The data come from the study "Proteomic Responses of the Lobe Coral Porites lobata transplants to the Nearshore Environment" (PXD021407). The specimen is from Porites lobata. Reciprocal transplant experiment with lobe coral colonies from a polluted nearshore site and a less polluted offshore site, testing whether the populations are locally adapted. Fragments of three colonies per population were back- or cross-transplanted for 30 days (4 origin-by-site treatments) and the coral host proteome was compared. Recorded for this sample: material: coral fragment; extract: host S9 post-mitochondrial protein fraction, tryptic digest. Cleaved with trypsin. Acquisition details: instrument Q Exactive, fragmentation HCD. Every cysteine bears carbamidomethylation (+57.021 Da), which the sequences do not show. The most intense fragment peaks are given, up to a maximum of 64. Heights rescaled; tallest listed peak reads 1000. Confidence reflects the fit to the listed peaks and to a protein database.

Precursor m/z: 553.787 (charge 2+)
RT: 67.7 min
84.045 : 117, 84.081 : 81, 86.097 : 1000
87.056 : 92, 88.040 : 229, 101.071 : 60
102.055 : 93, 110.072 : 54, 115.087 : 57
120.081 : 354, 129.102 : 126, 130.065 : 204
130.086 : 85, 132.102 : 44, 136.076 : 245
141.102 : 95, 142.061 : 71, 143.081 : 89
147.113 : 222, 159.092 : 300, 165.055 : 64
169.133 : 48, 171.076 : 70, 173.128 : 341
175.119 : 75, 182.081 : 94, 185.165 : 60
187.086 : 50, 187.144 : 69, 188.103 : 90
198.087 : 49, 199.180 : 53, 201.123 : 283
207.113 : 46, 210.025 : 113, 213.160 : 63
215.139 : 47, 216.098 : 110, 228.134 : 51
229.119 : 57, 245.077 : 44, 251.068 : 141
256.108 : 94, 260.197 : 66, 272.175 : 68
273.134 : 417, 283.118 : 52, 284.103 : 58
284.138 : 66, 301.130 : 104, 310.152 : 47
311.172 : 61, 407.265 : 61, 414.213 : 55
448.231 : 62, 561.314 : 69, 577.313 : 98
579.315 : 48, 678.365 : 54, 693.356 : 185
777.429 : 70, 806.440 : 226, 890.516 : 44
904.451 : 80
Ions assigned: Imm-K-NH3 84.08, Imm-L/I 86.10, a1 87.06, Imm-D 88.04, Imm-F 120.08, y1-H2O 129.10, y1-NH3 130.09, y1 147.11, Imm-W 159.09, internal LN 228.13, y2 260.20, a2 273.13, b2-H2O 283.12, b2-NH3 284.10, b2 301.13, y3 407.27, b3 414.21, y5 579.32, y6 693.36, y7 806.44
Sequence: NWLNGDFIK (99%)
PTMs: none | Elemental formula: C52H75N13O14 | Explained intensity: 49% | Species: Porites lobata | Neutral mass: 1105.559 Da